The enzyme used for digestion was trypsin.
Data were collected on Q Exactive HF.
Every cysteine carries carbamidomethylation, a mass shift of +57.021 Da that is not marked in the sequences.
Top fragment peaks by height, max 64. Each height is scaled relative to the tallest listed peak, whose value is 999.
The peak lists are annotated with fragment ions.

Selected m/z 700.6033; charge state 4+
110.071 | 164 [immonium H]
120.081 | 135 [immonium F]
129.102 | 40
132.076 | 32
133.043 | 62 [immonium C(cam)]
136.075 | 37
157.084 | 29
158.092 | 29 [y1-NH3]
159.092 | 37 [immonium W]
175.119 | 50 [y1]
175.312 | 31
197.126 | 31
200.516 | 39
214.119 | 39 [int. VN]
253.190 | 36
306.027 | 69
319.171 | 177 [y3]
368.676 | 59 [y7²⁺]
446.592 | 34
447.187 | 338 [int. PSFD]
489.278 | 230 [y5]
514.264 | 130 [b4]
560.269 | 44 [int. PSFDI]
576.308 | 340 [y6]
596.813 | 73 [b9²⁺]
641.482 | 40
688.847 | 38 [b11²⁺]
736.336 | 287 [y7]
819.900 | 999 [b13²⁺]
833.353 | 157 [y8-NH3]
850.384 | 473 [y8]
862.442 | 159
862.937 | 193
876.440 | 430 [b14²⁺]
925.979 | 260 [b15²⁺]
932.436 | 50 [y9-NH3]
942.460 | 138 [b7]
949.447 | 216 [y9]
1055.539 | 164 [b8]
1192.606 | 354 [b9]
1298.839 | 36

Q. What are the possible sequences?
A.
#1 RIEDLWELHPSFDIVVNCSGLGSR	99%

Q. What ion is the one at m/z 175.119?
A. Ion: y1. m/z: 175.119. Corresponds to the last residue (R), charge 1+.

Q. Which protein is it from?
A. D-aspartate oxidase (DDO, Q99489), residues 165 to 188.